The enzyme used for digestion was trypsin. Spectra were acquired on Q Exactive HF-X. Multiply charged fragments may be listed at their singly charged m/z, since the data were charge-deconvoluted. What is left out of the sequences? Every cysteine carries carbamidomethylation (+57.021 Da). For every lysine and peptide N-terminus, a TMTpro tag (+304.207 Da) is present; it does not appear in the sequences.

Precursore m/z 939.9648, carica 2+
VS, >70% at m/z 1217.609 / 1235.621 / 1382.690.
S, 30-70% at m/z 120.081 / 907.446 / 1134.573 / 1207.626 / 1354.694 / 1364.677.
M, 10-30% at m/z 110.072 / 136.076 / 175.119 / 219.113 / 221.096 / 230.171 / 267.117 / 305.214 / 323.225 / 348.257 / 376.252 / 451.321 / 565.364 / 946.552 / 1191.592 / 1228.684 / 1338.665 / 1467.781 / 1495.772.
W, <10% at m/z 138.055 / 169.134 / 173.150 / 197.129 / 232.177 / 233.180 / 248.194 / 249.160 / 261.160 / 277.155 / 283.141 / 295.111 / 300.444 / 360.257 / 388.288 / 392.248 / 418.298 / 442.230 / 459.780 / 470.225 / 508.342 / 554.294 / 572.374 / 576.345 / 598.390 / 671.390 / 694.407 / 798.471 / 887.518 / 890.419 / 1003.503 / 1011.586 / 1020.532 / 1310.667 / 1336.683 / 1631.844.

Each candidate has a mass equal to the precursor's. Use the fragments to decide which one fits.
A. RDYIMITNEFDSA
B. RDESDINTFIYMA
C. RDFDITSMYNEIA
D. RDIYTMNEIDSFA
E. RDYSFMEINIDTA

Option B, RDESDINTFIYMA.

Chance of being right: 0.99
Peak annotations: 120.081 immonium F; 136.076 immonium Y; 221.096 y2; 249.160 int. IY-CO; 261.160 int. FI; 267.117 int. YM-CO; 277.155 int. IY; 295.111 int. YM; 305.214 cleaved tag; 576.345 b2; 890.419 b5-NH3; 907.446 b5; 1003.503 b6-NH3; 1020.532 b6; 1134.573 b7; 1207.626 a8; 1217.609 b8-H2O; 1235.621 b8; 1354.694 a9; 1364.677 b9-H2O; 1382.690 b9; 1467.781 a10; 1495.772 b10